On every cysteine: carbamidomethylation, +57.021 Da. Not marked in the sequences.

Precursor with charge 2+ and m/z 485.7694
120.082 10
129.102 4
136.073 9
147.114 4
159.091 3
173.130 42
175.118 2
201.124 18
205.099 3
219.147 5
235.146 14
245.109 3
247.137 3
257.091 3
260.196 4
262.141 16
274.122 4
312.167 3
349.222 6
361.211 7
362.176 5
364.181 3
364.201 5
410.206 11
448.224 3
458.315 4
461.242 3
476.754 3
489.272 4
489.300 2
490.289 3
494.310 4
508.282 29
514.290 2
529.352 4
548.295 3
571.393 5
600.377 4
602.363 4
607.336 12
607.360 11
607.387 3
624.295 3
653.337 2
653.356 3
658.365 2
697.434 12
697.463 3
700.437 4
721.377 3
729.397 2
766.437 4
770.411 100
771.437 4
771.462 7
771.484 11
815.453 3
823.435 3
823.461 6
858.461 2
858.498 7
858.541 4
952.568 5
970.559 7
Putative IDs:
- SIYVFVDK (99%)
PTMs: none; Precursor mass error: +7.3 ppm; Intensity explained: 56%; Backbone bonds with an ion: 6 of 7
Annotation:
120.082	imm(F)
129.102	y1-H2O
136.073	imm(Y)
147.114	y1
173.130	a2
201.124	b2
245.109	y2-NH3
262.141	y2
361.211	y3
364.181	b3
410.206	internal YVF
461.242	internal VFVD
476.754	prec-H2O 2+
508.282	y4
607.336	y5
770.411	y6
Another precursor seems to contribute: FGIYETIK/2 at m/z 485.77, with b2 205.099, y2 260.196, y4 490.289, y5 653.356, y6 766.437, y7 823.461

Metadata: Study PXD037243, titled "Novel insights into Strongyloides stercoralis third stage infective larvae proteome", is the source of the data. This one is from Strongyloides stercoralis. 10,000 iL3 lysed in RapiGest/TEAB with sonication; reduced (TCEP), alkylated (iodoacetamide), trypsin-digested, C18 cleanup. Micro-LC (Halo C18) and nano-LC (PepMap C18) with TripleTOF 5600+ DDA; searched with ProteinPilot/Mascot against S. stercoralis UniProt. The sample: material: infective third-stage larvae (iL3); time: 3 days agar plate culture; extract: RapiGest SF in TEAB lysate, tryptic digest. Enzymatic digestion was performed using trypsin. The spectra were recorded on TripleTOF 5600.